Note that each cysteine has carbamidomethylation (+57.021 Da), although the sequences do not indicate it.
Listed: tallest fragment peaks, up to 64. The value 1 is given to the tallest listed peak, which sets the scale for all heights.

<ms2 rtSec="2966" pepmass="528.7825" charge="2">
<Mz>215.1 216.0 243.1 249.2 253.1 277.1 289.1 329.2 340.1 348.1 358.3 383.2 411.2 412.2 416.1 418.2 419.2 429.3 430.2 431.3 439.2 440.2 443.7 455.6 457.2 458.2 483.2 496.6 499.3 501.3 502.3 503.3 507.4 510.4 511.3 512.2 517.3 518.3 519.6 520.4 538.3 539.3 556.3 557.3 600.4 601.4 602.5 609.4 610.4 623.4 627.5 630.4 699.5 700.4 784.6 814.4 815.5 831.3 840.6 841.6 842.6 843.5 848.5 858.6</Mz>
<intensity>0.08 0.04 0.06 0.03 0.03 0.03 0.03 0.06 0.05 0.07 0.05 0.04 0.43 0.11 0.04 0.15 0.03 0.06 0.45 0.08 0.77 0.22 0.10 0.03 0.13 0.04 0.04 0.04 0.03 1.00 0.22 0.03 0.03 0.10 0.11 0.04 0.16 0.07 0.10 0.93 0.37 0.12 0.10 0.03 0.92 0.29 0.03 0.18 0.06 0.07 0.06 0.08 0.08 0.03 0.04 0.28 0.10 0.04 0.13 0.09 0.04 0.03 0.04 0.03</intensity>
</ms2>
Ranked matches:
  EIDVVAPGEK - 99%
Mods: none
Elemental formula: C46H77N11O17
Theoretical neutral mass: 1055.5499 Da
Precursor error: +0.5 ppm
Matched intensity: 63%
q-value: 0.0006
Source protein: Major intracellular serine protease (HNR31_003402, A0A7V9Z9R1)
Position in protein: 225-234
Organism: Thermaerobacillus caldiproteolyticus
Measured neutral mass: 1055.550 Da
Order not fixed by the main ion series: E1-I2, P7-K10
Assignments: y5 (501.3), y6 (600.4), b4-H2O (439.2), y4 (430.2), b5-H2O (538.3), y6 iso1 (601.4), y8 (814.4), y5 iso1 (502.3), b4-H2O iso1 (440.2), b6-H2O (609.4), b4 (457.2), b5-H2O iso1 (539.3), precursor-H2O++ (519.6), y8 iso1 (815.5), b5 (556.3), a2 (215.1), y7 (699.5), y4 iso1 (431.3), a4 (429.3), b6-H2O iso1 (610.4), b2 (243.1), b3-H2O (340.1), b4 iso1 (458.2), y5-H2O (483.2), y7 iso1 (700.4), b5 iso1 (557.3)

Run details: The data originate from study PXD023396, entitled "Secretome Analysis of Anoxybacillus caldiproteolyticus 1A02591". The sample is from Thermaerobacillus caldiproteolyticus. Sample conditions: strain: 1A02591; material: culture supernatant (secretome); medium: casein medium (0.3% casein, 0.2% yeast extract, artificial seawater, pH 7.5); time: 12 h growth at 55°C; extract: TCA/acetone precipitated proteins, trypsin digest; genome: JAEILW000000000. The digestion used trypsin. Acquisition: CID on LTQ Orbitrap Elite. Expect fragment mass errors of up to 0.5 m/z.